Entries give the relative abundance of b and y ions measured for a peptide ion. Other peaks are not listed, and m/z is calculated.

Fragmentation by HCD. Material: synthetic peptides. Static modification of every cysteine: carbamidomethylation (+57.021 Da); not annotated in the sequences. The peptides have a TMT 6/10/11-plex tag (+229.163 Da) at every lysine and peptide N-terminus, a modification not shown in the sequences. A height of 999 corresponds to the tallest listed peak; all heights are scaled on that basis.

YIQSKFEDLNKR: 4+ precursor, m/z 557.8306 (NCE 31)
<pre>
380.256 999 <y4^2>
437.769 77 <y5^2>
539.837 38 <b5^2>
677.892 38 <b7^2>
685.401 38 <b11^3>
735.406 384 <b8^2>
</pre>

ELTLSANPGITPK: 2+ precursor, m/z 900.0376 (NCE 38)
<pre>
359.213 340 <b1>
376.276 200 <y1>
472.297 220 <b2>
473.328 999 <y2>
573.345 350 <b3>
574.376 290 <y3>
686.429 210 <b4>
744.482 40 <y5>
773.461 250 <b5>
841.534 300 <y6>
844.498 150 <b6>
955.577 50 <y7>
958.541 300 <b7>
1026.615 20 <y8>
1112.615 60 <b9>
1113.646 60 <y9>
1225.699 40 <b10>
1226.731 30 <y10>
1326.747 20 <b11>
1327.778 20 <y11>
</pre>

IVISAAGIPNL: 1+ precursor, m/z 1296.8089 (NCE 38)
<pre>
246.145 30 <y2>
343.198 130 <y3>
343.254 799 <b1>
442.323 999 <b2>
555.407 609 <b3>
642.439 609 <b4>
713.476 460 <b5>
784.513 529 <b6>
841.534 969 <b7>
954.619 80 <b8>
</pre>

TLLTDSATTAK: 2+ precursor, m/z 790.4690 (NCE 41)
<pre>
331.218 999 <b1>
376.276 470 <y1>
444.302 759 <b2>
447.313 280 <y2>
548.361 190 <y3>
557.386 340 <b3>
649.408 140 <y4>
658.434 90 <b4>
720.445 60 <y5>
773.461 350 <b5>
807.477 160 <y6>
860.493 130 <b6>
922.504 50 <y7>
931.530 70 <b7>
1023.552 70 <y8>
1032.578 40 <b8>
1133.625 10 <b9>
1136.636 30 <y9>
1249.720 20 <y10>
</pre>

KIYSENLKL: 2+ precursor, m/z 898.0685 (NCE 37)
<pre>
489.360 519 <y2>
587.428 999 <b1>
597.350 160 <b6^2>
602.444 180 <y3>
700.512 350 <b2>
716.487 230 <y4>
832.521 649 <b8^2>
845.529 60 <y5>
863.576 270 <b3>
932.561 290 <y6>
950.608 120 <b4>
1079.650 290 <b5>
1095.625 380 <y7>
1193.693 300 <b6>
1208.709 260 <y8>
1306.777 220 <b7>
</pre>

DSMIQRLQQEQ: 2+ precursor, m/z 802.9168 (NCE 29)
<pre>
147.076 180 <y1>
276.119 30 <y2>
345.197 999 <b1>
404.178 40 <y3>
432.229 100 <b2>
480.760 140 <b6^2>
532.236 20 <y4>
537.302 40 <b7^2>
563.270 190 <b3>
601.332 110 <b8^2>
665.361 180 <b9^2>
676.354 200 <b4>
729.882 759 <b10^2>
801.421 70 <y6>
804.412 130 <b5>
929.480 70 <y7>
960.513 30 <b6>
1042.564 70 <y8>
1173.604 70 <y9>
1201.656 40 <b8>
1260.636 440 <y10>
1458.757 20 <b10>
</pre>

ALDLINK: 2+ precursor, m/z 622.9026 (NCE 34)
<pre>
301.207 420 <b1>
376.276 250 <y1>
414.291 250 <b2>
490.319 400 <y2>
529.318 999 <b3>
603.403 260 <y3>
642.402 330 <b4>
716.487 589 <y4>
755.486 210 <b5>
831.514 180 <y5>
869.529 80 <b6>
944.598 150 <y6>
</pre>